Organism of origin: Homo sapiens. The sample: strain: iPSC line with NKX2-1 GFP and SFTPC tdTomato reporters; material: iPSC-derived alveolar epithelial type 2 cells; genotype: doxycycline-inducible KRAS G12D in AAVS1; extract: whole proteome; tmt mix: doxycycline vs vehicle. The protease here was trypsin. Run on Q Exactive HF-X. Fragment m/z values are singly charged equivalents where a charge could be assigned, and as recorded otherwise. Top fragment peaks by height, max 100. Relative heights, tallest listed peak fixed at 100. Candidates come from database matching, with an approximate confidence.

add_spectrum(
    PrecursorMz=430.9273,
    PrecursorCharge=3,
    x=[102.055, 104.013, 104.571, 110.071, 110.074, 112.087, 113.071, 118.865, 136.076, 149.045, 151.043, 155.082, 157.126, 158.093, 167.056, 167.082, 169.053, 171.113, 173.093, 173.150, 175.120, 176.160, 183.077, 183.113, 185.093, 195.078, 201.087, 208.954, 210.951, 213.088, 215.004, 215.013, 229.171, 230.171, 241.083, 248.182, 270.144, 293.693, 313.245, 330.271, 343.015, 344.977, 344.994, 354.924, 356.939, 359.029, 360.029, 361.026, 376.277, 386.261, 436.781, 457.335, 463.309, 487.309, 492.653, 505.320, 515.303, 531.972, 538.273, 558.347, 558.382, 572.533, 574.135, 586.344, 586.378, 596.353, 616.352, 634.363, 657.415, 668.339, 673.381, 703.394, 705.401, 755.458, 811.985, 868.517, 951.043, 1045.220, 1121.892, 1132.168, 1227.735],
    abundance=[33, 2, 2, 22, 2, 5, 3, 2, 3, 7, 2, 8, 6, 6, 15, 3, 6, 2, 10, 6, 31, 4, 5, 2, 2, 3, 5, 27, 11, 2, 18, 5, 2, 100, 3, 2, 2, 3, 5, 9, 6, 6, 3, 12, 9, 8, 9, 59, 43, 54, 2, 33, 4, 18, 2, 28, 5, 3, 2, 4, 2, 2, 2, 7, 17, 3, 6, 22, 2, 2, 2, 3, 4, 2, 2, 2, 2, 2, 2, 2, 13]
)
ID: VK[TMT6plex]EAEEK[TMT6plex], 0.99
Modified residues: a TMT 6/10/11-plex tag on K2 and a TMT 6/10/11-plex tag on K7 | Chemical formula: C51[13C]8H101N11[15N]2O18 | Calculated monoisotopic mass: 1289.7597 Da | Precursor error: +0.3 ppm | Matched intensity: 40% | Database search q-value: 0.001 | Measured neutral mass: 1289.760 Da
Peak identities:
m/z 102.055: E immonium
m/z 229.171: b2^2
m/z 230.171: tag ion
m/z 293.693: b3^2
m/z 376.277: y1
m/z 457.335: b2
m/z 487.309: y2-H2O
m/z 505.320: y2
m/z 558.347: internal K[TMT6plex]EA
m/z 558.382: a3
m/z 586.378: b3
m/z 596.353: y6^2
m/z 616.352: y3-H2O
m/z 634.363: y3
m/z 657.415: b4
m/z 705.401: y4